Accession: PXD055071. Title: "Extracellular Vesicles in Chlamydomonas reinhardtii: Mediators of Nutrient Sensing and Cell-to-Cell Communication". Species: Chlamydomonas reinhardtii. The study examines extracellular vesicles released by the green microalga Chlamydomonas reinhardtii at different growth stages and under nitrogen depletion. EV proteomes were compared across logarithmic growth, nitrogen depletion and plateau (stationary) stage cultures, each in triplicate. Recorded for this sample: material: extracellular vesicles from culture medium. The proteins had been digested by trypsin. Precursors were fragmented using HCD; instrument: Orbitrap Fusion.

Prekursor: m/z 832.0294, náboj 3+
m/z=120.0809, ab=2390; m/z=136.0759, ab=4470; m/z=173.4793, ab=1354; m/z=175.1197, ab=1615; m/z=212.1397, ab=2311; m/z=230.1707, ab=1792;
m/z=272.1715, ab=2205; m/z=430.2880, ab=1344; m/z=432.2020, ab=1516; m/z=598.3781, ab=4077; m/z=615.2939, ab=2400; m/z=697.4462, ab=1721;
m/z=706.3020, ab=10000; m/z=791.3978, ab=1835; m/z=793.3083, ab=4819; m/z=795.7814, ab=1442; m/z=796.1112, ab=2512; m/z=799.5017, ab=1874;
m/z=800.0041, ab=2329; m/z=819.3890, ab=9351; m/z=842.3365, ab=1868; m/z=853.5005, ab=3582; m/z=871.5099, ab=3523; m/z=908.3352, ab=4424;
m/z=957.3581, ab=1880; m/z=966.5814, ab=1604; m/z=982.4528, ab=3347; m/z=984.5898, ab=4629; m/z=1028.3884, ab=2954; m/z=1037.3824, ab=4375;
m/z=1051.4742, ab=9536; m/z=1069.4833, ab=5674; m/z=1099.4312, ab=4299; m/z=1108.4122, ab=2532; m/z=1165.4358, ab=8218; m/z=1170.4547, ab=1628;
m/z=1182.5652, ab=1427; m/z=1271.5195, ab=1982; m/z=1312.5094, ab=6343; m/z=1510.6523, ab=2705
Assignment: (tmt)-GDSGC(cam)LYSIFGAEDSNC(cam)C(cam)PR [0.99]
Formula: C99[13C]4H157N28[15N]O37S3
Theoretical neutral mass: 2493.0562 Da
Precursor mass error: +4.1 ppm
Explained intensity: 62%
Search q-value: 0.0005
From protein: Pherophorin domain-containing protein (CHLRE_12g546800v5, A0A2K3D6G6)
Species: Chlamydomonas reinhardtii
Precursor neutral mass: 2493.066 Da
Residues whose order the peaks leave open: G1-C5, S15-C17
Explained peaks: 706.3020 [b5], 1051.4742 [b8-H2O], 819.3890 [b6], 1165.4358 [y10], 1312.5094 [y11], 1069.4833 [b8], 793.3083 [y6], 136.0759 [Y immonium], 908.3352 [y7], 1037.3824 [y8], 982.4528 [b7], 1108.4122 [y9], 120.0809 [F immonium], 272.1715 [y2], 791.3978 [a6], 230.1707 [whole tag], 175.1197 [y1], 432.2020 [y3], 1182.5652 [b9]